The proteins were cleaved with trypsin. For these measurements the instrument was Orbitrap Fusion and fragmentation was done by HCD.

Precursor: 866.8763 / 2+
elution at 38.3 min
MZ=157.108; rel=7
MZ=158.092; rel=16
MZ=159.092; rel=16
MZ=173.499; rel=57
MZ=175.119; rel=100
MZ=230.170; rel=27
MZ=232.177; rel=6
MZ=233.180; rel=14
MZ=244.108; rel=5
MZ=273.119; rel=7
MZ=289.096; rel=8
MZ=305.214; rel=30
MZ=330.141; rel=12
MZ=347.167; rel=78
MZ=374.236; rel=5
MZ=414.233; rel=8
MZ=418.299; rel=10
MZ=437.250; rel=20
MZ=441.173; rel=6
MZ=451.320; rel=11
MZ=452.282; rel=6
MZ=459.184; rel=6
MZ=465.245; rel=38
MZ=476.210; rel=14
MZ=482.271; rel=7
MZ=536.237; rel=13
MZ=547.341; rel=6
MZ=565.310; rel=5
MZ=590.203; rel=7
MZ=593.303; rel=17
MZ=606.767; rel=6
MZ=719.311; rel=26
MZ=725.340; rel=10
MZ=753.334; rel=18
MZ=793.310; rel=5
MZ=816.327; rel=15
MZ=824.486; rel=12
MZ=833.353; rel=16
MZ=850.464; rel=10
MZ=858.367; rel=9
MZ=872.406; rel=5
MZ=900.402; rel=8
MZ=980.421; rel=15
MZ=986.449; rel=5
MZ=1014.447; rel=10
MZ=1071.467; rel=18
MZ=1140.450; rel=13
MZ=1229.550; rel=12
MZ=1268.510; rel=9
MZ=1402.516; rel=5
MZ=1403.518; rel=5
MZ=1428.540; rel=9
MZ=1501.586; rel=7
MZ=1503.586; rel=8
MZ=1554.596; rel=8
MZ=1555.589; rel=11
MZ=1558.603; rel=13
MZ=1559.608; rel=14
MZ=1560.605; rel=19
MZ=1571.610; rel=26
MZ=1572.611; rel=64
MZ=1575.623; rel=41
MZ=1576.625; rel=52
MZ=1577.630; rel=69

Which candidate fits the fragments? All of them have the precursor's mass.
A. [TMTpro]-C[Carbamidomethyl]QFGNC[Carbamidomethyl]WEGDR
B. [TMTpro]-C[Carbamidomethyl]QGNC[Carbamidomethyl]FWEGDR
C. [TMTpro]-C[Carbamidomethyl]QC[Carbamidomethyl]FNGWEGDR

Option C, [TMTpro]-C[Carbamidomethyl]QC[Carbamidomethyl]FNGWEGDR. Matched fragment ions of the b and y series: 8 for A, 8 for B and 14 for C.

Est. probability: 99%
Identified fragments: 175.119 = y1, 347.167 = y3, 476.210 = y4, 719.311 = y6, 833.353 = y7, 980.421 = y8, 1140.450 = y9, 1268.510 = y10, 465.245 = b1, 593.303 = b2, 753.334 = b3, 900.402 = b4, 1014.447 = b5, 1071.467 = b6, 157.108 = y1-18, 158.092 = y1-17, 273.119 = y2-17, 330.141 = y3-17, 459.184 = y4-17, 816.327 = y7-17, 437.250 = a1, 565.310 = a2, 725.340 = a3, 872.406 = a4, 986.449 = a5, 858.367 = prec-17^2, 244.108 = int. GW, 289.096 = int. QC[Carbamidomethyl], 159.092 = imm(W), 305.214 = cleaved tag